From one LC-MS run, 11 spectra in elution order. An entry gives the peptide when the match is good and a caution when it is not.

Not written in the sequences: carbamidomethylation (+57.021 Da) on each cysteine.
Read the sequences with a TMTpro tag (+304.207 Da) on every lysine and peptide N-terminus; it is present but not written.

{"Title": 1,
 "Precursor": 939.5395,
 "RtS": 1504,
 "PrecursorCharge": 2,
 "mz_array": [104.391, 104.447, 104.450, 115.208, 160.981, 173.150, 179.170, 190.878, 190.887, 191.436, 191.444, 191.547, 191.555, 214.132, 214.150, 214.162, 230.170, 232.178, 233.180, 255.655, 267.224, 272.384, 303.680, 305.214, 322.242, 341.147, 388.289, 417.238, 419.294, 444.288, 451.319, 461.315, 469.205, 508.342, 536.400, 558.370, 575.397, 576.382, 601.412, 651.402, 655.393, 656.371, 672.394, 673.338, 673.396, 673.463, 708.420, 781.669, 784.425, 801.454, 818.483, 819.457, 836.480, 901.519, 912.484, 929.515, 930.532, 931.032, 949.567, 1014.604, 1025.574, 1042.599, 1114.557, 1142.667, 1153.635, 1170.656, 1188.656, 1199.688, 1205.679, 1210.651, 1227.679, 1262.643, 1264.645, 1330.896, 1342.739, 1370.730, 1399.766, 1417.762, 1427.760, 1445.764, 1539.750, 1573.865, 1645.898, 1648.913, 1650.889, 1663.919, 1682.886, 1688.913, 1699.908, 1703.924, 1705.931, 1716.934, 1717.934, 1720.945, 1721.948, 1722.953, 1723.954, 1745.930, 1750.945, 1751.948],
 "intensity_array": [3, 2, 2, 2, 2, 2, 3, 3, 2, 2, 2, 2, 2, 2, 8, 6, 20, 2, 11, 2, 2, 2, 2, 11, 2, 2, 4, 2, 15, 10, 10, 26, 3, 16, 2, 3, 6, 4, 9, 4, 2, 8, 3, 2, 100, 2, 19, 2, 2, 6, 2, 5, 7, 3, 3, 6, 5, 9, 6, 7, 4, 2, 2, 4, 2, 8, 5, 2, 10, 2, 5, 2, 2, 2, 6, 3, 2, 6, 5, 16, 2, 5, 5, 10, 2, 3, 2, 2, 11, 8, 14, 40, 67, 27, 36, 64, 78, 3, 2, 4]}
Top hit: RPDQQLQGE[Methyl]GK
Conf.: highly likely
Monoisotopic mass: 1877.0616 Da | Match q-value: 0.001
Labelled peaks: 673.40 is b3, 461.32 is b1, 708.42 is y4, 508.34 is y2, 305.21 is intact tag, 1205.68 is y8, 451.32 is y1, 931.03 is parent-NH3(2+), 656.37 is b3-NH3, 1170.66 is b7, 1014.60 is a6, 836.48 is y5, 1417.76 is y10, 1342.74 is a9, 929.52 is b5, 801.45 is b4, 949.57 is y6, 1188.66 is y8-NH3, 819.46 is y5-NH3, 1427.76 is b10, 1227.68 is b8, 930.53 is parent-H2O(2+), 651.40 is y3, 1025.57 is b6-NH3, 1142.67 is a7, 901.52 is a5, 1370.73 is b9, 912.48 is b5-NH3, 469.21 is internal-PDQQ, 558.37 is b2, 1042.60 is b6, 1399.77 is y10-H2O, 1210.65 is b8-NH3, 1199.69 is a8, 784.43 is b4-NH3, 1153.64 is b7-NH3, 341.15 is internal-PDQ, 655.39 is b3-H2O

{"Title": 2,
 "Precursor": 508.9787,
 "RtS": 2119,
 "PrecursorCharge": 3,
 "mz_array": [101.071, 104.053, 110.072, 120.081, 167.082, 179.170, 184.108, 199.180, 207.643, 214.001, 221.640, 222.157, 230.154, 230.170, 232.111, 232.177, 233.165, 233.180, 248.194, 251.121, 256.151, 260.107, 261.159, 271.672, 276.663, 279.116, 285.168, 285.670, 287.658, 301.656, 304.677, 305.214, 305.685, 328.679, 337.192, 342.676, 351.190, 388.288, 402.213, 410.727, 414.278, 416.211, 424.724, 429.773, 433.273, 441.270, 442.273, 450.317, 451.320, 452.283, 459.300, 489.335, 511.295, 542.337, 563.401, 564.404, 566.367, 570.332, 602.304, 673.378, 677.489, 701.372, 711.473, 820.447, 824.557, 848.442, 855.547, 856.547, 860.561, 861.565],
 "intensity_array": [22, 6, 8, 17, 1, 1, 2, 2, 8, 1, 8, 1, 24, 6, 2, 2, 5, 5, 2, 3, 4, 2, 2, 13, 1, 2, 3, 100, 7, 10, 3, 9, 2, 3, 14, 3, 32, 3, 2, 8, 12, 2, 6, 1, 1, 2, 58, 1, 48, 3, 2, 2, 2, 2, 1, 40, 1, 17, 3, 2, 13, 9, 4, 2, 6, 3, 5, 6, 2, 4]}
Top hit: HQMFLLK
Conf.: almost certain
Monoisotopic mass: 1523.9143 Da | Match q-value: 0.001
Labelled peaks: 285.67 is b2(2+), 442.27 is b1, 451.32 is y1, 564.40 is y2, 351.19 is b3(2+), 101.07 is immonium Q, 120.08 is immonium F, 570.33 is b2, 677.49 is y3, 414.28 is a1, 701.37 is b3, 305.21 is intact tag, 110.07 is immonium H, 221.64 is b1(2+), 824.56 is y4, 424.72 is b4(2+), 104.05 is immonium M, 233.17 is internal-FL-CO, 848.44 is b4, 251.12 is internal-MF-CO, 342.68 is b3-NH3(2+), 260.11 is internal-QM, 673.38 is a3, 232.11 is internal-QM-CO, 279.12 is internal-MF, 416.21 is b4-NH3(2+), 261.16 is internal-FL, 820.45 is a4, 276.66 is b2-H2O(2+)

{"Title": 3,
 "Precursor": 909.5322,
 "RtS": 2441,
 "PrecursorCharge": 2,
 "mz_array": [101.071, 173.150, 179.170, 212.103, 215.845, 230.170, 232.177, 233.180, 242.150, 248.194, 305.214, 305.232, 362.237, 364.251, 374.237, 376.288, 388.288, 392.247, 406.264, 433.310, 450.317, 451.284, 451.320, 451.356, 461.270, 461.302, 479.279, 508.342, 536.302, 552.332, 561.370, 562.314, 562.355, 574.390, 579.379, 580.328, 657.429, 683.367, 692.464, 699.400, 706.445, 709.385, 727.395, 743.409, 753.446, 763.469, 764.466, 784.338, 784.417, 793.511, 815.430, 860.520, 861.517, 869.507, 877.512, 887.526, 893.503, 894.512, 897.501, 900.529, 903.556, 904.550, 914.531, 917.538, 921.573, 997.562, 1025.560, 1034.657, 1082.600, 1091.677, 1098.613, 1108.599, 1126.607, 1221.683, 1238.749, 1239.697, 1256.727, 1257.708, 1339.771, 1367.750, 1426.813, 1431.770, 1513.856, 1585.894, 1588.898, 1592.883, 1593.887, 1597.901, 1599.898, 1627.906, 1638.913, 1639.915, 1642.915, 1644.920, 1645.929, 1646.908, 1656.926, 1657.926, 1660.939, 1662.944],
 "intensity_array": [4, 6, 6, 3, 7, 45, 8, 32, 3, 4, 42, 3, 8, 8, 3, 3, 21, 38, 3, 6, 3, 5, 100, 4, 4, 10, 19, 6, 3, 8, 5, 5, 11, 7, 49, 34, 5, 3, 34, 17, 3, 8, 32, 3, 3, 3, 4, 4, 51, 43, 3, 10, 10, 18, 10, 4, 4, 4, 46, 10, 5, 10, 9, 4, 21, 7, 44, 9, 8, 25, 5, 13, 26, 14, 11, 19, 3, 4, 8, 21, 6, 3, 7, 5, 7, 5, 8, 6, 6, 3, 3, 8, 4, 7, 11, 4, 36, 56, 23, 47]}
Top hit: SSTFGLQTLQK
Conf.: almost certain
Monoisotopic mass: 1817.0544 Da | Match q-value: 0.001
Labelled peaks: 451.32 is y1, 784.42 is b5, 579.38 is y2, 897.50 is b6, 1025.56 is b7, 793.51 is y4, 305.21 is intact tag, 392.25 is b1, 692.46 is y3, 580.33 is b3, 727.40 is b4, 1126.61 is b8, 1091.68 is y7, 921.57 is y5, 1367.75 is b10, 479.28 is b2, 1239.70 is b9, 869.51 is a6, 699.40 is a4, 1221.68 is b9-H2O, 1108.60 is b8-H2O, 1238.75 is y8, 562.36 is y2-NH3, 904.55 is y5-NH3, 900.53 is parent-H2O(2+), 1034.66 is y6, 709.39 is b4-H2O, 364.25 is a1, 552.33 is a3, 997.56 is a7, 1426.81 is y10, 433.31 is y1-H2O, 903.56 is y5-H2O, 562.31 is b3-H2O, 1098.61 is a8, 451.28 is a2, 561.37 is y2-H2O, 461.27 is b2-H2O, 101.07 is immonium Q, 242.15 is internal-LQ

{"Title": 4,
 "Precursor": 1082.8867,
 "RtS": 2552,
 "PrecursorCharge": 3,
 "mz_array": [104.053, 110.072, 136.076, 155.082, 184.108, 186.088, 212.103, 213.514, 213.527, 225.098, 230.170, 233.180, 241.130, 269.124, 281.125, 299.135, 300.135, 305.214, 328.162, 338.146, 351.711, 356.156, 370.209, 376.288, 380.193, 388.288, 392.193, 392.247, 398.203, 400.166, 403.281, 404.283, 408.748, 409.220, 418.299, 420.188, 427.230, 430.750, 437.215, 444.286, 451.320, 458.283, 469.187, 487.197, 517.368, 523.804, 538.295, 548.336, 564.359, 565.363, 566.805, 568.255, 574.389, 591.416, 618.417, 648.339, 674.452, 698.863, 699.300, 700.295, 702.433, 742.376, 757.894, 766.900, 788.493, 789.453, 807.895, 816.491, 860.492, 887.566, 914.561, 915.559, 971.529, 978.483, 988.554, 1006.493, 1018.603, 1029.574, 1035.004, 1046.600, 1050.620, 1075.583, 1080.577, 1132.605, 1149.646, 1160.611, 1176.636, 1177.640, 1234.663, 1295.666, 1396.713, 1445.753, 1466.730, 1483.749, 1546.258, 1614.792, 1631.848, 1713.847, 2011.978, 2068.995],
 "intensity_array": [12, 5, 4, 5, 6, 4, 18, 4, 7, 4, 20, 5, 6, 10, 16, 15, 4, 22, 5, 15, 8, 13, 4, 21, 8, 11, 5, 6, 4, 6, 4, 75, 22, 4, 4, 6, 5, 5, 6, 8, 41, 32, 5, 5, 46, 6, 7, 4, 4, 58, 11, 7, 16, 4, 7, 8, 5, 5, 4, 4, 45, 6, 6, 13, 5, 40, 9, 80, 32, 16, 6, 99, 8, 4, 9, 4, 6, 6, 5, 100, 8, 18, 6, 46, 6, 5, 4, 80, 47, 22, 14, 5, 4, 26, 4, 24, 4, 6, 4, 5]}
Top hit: VLGQNVMMGPNSVMSTYGSQASHNK selected as M+1
Conf.: almost certain
Monoisotopic mass: 3244.6288 Da | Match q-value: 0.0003
Labelled peaks: 1046.60 is b7, 915.56 is b6, 816.49 is b5, 1177.64 is b8, 404.28 is b1, 565.36 is y2, 1234.66 is b9, 517.37 is b2, 1132.61 is y8, 451.32 is y1, 789.45 is y4, 860.49 is y5, 1483.75 is y11, 1614.79 is y12, 305.21 is intact tag, 1295.67 is y9, 376.29 is a1, 1075.58 is y7, 212.10 is internal-PN, 887.57 is a6, 574.39 is b3, 281.13 is internal-PNS-H2O, 299.14 is internal-PNS, 1396.71 is y10, 356.16 is internal-GPNS, 104.05 is immonium M, 566.81 is y8(2+), 269.12 is internal-GPN, 988.55 is y6, 807.90 is y12(2+), 648.34 is y9(2+), 971.53 is y6-NH3, 351.71 is y3(2+), 538.30 is y7(2+), 1018.60 is a7, 1029.57 is b7-NH3, 742.38 is y11(2+), 1713.85 is y13, 400.17 is internal-MGPN, 1149.65 is a8, 184.11 is internal-PN-CO, 110.07 is immonium H, 155.08 is internal-GP, 698.86 is y10(2+), 1035.00 is y17(2+), 788.49 is a5, 1445.75 is b11, 1160.61 is b8-NH3, 2069.00 is y17, 430.75 is y5(2+), 1466.73 is y11-NH3, 1006.49 is y16(2+), 1631.85 is b13, 136.08 is immonium Y, 398.20 is internal-PNSV, 186.09 is internal-GQ, 548.34 is y2-NH3, 2011.98 is y16, 225.10 is internal-SH

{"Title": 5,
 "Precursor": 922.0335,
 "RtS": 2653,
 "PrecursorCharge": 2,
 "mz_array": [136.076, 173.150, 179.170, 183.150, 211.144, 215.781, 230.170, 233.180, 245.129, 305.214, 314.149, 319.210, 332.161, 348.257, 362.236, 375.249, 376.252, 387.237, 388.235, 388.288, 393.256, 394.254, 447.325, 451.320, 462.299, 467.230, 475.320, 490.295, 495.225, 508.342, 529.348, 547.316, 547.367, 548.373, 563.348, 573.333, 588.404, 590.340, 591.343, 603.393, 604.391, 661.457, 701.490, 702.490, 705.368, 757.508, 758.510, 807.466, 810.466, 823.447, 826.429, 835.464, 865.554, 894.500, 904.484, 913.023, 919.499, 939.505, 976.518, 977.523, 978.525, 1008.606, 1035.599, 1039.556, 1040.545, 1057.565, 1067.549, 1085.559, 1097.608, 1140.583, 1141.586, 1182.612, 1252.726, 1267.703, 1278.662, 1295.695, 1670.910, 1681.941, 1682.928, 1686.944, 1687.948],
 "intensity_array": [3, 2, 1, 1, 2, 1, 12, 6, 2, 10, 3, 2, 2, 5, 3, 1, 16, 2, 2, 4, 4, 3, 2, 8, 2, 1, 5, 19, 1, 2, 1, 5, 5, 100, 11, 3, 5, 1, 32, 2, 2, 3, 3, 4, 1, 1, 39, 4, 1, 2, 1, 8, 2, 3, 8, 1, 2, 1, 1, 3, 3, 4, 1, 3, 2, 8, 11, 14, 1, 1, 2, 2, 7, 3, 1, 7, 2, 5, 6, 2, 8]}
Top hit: ANTPFSYPLPK
Conf.: almost certain
Monoisotopic mass: 1842.0537 Da | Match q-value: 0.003
Labelled peaks: 548.37 is y2, 758.51 is y4, 591.34 is b3, 490.30 is b2, 376.25 is b1, 1085.56 is b7, 1067.55 is b7-H2O, 563.35 is a3, 305.21 is intact tag, 835.46 is b5, 1057.57 is a7, 904.48 is b6-H2O, 451.32 is y1, 1252.73 is y8, 1295.70 is b9, 348.26 is a1, 1008.61 is y6, 807.47 is a5, 136.08 is immonium Y, 573.33 is b3-H2O, 661.46 is y3, 314.15 is internal-PFS-H2O, 1267.70 is a9, 332.16 is internal-PFS, 1182.61 is b8, 462.30 is a2, 245.13 is internal-PF, 211.14 is internal-PL, 183.15 is internal-PL-CO, 1278.66 is b9-NH3, 495.23 is internal-PFSY, 913.02 is parent-H2O(2+)

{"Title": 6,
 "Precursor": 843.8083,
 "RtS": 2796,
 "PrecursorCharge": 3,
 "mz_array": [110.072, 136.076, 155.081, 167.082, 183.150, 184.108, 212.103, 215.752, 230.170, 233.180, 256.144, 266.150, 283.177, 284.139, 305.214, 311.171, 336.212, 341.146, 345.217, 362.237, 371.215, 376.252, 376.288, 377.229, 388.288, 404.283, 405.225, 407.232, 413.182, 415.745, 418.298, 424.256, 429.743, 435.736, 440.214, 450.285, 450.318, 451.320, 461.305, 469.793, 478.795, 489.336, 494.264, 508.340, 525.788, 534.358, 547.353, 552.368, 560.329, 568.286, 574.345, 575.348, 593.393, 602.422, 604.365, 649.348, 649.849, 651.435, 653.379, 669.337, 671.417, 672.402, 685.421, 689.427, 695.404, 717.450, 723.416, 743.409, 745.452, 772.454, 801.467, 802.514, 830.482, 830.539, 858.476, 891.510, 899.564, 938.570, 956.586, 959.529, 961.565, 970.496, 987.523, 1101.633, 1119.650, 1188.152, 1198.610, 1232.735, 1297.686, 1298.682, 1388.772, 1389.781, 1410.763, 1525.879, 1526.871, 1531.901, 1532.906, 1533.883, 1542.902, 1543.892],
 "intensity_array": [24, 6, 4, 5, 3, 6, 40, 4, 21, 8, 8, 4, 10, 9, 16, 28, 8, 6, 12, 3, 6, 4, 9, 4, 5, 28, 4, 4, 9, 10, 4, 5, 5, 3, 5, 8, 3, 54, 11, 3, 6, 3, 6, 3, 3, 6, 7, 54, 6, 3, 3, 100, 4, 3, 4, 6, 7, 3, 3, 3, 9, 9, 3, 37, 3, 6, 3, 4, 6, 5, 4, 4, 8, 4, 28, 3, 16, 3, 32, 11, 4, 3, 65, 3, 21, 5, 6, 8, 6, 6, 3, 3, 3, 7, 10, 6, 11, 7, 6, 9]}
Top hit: not identified

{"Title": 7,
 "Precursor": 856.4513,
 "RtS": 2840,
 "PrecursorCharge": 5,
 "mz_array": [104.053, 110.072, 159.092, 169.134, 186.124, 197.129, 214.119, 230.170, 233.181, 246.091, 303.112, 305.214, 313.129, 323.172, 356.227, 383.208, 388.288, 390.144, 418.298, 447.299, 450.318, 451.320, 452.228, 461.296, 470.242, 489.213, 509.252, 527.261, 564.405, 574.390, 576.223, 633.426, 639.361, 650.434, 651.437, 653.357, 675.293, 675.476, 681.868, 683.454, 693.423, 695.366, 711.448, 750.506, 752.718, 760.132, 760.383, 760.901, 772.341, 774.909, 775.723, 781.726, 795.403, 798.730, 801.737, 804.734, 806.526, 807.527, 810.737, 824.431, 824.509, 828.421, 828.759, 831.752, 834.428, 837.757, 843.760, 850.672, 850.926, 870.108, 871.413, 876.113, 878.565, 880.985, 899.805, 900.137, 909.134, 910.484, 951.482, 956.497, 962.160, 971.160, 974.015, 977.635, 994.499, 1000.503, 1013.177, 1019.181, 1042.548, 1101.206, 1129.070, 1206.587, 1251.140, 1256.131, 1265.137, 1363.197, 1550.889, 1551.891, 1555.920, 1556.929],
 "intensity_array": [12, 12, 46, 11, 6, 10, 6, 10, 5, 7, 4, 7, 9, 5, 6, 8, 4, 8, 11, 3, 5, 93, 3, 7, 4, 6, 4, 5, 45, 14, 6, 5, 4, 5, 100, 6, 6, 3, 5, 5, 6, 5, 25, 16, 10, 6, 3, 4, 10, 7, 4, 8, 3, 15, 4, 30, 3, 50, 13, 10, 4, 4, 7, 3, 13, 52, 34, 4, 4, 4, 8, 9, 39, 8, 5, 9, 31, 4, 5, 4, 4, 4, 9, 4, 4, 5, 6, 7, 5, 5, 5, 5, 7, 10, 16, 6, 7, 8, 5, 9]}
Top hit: LGVHPLSCHGWVLGEHGDSSVPVWSGMNVAGVSLK selected as M+1
Conf.: highly likely
Monoisotopic mass: 4276.2171 Da | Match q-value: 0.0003
Labelled peaks: 651.44 is y3, 451.32 is y1, 807.53 is y5, 159.09 is immonium W, 564.41 is y2, 878.57 is y6, 843.76 is b21(3+), 909.13 is b23(3+), 711.45 is b4, 1265.14 is b21(2+), 750.51 is y4, 574.39 is b3, 810.74 is b20(3+), 110.07 is immonium H, 104.05 is immonium M, 418.30 is b1, 169.13 is internal-VP-CO, 197.13 is internal-VP, 1256.13 is b21-H2O(2+), 752.72 is b18(3+), 974.02 is b15(2+), 876.11 is b22(3+), 383.21 is internal-PVW, 390.14 is internal-SGMN, 880.99 is b13(2+), 781.73 is b19(3+), 305.21 is intact tag, 246.09 is internal-MN, 461.30 is b6(2+), 774.91 is b11(2+), 1019.18 is b26(3+), 653.36 is b9(2+), 356.23 is b4(2+), 186.12 is internal-NV-CO, 214.12 is internal-NV, 1363.20 is b23(2+), 1206.59 is b20-H2O(2+), 1042.55 is b16(2+), 681.87 is b10(2+), 527.26 is internal-PVWSG, 633.43 is y3-H2O, 683.45 is a4, 695.37 is b16(3+), 303.11 is internal-GMN, 910.48 is y24(3+), 470.24 is internal-PVWS, 971.16 is b24(3+), 977.64 is y7

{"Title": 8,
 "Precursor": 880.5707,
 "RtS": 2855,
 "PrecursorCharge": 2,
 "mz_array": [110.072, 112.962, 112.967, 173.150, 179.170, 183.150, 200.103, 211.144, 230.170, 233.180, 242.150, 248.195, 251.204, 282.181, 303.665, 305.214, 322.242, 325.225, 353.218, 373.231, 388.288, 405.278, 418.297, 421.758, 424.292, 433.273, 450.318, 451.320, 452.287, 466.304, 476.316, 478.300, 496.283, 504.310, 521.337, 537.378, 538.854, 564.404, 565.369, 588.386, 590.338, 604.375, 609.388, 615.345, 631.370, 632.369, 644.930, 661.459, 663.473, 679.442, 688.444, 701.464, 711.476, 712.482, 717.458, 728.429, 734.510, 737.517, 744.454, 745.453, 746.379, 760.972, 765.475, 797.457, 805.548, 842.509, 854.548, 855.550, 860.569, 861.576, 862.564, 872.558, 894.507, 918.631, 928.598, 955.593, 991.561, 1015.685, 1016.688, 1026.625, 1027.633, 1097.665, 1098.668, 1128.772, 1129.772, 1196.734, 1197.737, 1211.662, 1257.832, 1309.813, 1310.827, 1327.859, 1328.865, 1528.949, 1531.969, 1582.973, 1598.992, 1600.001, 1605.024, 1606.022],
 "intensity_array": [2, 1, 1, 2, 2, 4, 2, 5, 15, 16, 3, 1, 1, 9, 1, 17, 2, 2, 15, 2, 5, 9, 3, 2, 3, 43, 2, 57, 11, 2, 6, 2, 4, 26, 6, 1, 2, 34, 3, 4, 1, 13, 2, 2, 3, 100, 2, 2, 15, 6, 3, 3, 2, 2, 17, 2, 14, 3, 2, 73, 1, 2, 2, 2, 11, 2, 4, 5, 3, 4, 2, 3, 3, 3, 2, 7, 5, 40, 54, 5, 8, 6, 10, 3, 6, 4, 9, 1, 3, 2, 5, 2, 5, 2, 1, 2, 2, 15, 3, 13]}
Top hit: QAQIPLAAVIK
Conf.: almost certain
Monoisotopic mass: 1759.1217 Da | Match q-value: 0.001
Labelled peaks: 632.37 is b3, 745.45 is b4, 451.32 is y1, 433.27 is b1, 1015.69 is y7, 564.40 is y2, 504.31 is b2, 717.46 is a4, 305.21 is intact tag, 353.22 is internal-PLAA, 663.47 is y3, 734.51 is y4, 604.38 is a3, 805.55 is y5, 452.29 is internal-QIPL, 405.28 is a1, 282.18 is internal-PLA, 955.59 is b6, 476.32 is a2, 1097.67 is b8, 1026.63 is b7, 1310.83 is y10-NH3, 211.14 is internal-IP, 183.15 is internal-IP-CO, 1196.73 is b9, 1128.77 is y8, 565.37 is internal-PLAAVI, 918.63 is y6, 242.15 is internal-QI, 842.51 is b5, 1309.81 is b10, 1327.86 is y10, 615.35 is b3-NH3, 728.43 is b4-NH3, 200.10 is internal-AQ

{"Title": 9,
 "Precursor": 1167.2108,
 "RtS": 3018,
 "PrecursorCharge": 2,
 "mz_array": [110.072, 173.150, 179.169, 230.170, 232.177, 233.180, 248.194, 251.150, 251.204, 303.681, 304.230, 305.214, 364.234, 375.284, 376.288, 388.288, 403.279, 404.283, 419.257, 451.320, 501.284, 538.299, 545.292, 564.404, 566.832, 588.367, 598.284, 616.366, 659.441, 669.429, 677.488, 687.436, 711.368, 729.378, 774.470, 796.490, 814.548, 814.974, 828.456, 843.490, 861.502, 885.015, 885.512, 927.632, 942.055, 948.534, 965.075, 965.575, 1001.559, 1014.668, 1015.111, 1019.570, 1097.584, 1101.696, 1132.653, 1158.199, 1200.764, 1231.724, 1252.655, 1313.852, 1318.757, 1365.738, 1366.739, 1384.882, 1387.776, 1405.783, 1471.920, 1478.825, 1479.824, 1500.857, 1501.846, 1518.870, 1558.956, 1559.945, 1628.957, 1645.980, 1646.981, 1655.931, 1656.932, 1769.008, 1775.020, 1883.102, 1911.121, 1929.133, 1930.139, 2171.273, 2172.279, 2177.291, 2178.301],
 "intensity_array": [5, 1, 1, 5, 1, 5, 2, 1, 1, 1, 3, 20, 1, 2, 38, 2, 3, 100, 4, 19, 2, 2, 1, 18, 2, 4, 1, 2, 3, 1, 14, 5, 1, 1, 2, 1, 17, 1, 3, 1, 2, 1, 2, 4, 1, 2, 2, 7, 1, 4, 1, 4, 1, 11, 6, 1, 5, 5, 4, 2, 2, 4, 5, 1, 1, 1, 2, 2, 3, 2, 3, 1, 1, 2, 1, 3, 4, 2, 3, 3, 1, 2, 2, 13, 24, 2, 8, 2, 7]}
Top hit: VPSVSSSALVSSLHLLK selected as M+1
Conf.: almost certain
Monoisotopic mass: 2331.4023 Da | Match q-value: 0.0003
Labelled peaks: 404.28 is b1, 376.29 is a1, 1930.14 is y16 M+1, 305.21 is intact tag, 451.32 is y1, 564.40 is y2, 814.55 is y4, 677.49 is y3, 1929.13 is y16, 1101.70 is y7, 965.58 is y16(2+) M+1, 1132.65 is b9, 1200.76 is y8, 687.44 is b4, 1231.72 is b10, 110.07 is immonium H, 1019.57 is b8, 1014.67 is y6, 588.37 is b3, 1646.98 is y13 M+1, 927.63 is y5, 1645.98 is y13, 659.44 is a4, 1769.01 is b15, 1656.93 is b14 M+1, 774.47 is b5, 1500.86 is b13-H2O, 965.08 is y16(2+), 885.51 is b15(2+) M+1, 1313.85 is y9, 1911.12 is y16-H2O, 1655.93 is b14, 1471.92 is y11, 948.53 is b7, 861.50 is b6, 1318.76 is b11, 1384.88 is y10, 1158.20 is parent-NH3(2+), 1518.87 is b13, 1558.96 is y12, 814.97 is y13-NH3(2+), 1001.56 is b8-H2O, 669.43 is b4-H2O, 885.02 is b15(2+), 364.23 is internal-LHL, 1387.78 is b12-H2O, 251.15 is internal-LH, 843.49 is b6-H2O, 1405.78 is b12, 1628.96 is y13-NH3

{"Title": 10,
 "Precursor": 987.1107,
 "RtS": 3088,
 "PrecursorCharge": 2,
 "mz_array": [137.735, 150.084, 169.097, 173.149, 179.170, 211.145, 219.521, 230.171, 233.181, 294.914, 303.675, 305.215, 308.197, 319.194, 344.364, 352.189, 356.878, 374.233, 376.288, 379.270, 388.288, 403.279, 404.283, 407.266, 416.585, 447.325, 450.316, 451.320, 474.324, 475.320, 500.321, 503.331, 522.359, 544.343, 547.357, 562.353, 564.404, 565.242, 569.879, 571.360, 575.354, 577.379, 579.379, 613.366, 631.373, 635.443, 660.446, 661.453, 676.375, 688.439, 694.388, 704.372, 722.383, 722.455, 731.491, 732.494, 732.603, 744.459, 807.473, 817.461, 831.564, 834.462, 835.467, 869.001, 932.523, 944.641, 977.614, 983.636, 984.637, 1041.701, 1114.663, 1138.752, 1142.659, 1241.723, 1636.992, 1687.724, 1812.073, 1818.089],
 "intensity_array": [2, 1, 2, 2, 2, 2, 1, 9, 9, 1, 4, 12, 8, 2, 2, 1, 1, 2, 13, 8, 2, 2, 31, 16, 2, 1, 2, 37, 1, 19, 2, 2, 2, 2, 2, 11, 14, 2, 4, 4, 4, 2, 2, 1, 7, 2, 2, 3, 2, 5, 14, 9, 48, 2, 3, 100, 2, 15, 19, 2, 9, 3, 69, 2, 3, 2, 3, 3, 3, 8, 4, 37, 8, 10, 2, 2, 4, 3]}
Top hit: VASCLPPLVPAIK
Conf.: almost certain
Monoisotopic mass: 1972.2040 Da | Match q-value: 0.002
Labelled peaks: 732.49 is y4, 835.47 is b5, 722.38 is b4, 1138.75 is y8, 451.32 is y1, 404.28 is b1, 807.47 is a5, 475.32 is b2, 407.27 is internal-PPLV, 564.40 is y2, 694.39 is a4, 376.29 is a1, 305.22 is intact tag, 562.35 is b3, 1241.72 is b9, 704.37 is b4-H2O, 831.56 is y5, 1142.66 is b8, 1041.70 is y7, 308.20 is internal-LPP, 1114.66 is a8, 569.88 is y8(2+), 575.35 is internal-PPLVPA, 932.52 is b6, 169.10 is internal-PA, 944.64 is y6, 211.15 is internal-LP, 544.34 is b3-H2O, 635.44 is y3, 817.46 is b5-H2O, 447.33 is a2

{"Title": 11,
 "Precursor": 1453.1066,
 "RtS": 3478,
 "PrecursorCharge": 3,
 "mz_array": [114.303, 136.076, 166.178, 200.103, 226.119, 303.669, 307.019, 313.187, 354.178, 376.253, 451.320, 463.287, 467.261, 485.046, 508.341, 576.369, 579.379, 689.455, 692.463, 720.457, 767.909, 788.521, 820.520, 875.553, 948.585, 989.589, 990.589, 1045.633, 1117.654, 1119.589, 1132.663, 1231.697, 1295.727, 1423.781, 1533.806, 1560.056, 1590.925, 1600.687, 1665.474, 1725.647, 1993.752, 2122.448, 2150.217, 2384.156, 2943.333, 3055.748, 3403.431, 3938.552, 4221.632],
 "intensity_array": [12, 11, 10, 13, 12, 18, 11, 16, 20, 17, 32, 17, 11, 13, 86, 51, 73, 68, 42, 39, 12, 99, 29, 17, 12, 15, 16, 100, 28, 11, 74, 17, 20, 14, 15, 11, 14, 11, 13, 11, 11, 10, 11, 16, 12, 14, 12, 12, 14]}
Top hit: ASLLVSNQNGNMYTSSVYGSLASVLAQYSPQQLAGK selected as M+2
Conf.: almost certain
Monoisotopic mass: 4354.2764 Da | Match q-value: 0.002
Labelled peaks: 1045.63 is y7, 788.52 is b5, 508.34 is y2, 1132.66 is y8, 579.38 is y3, 689.46 is b4, 576.37 is b3, 692.46 is y4, 451.32 is y1, 820.52 is y5, 1117.65 is b8, 1295.73 is y9, 354.18 is internal-PQQ, 875.55 is b6, 1231.70 is b9, 463.29 is b2, 376.25 is b1, 313.19 is internal-LAQ, 990.59 is b7 M+1, 1533.81 is b12, 989.59 is b7, 1423.78 is y10, 200.10 is internal-AQ, 226.12 is internal-PQ, 948.59 is y6, 467.26 is internal-PQQL, 136.08 is immonium Y

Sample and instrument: Source organism: Homo sapiens. Recorded for this sample: material: cells; health: childhood B cell precursor acute lymphoblastic leukemia; extract: soluble protein after heat treatment; fraction: 56. Digestion: trypsin. Note that the data were acquired on Q Exactive HF with HCD fragmentation.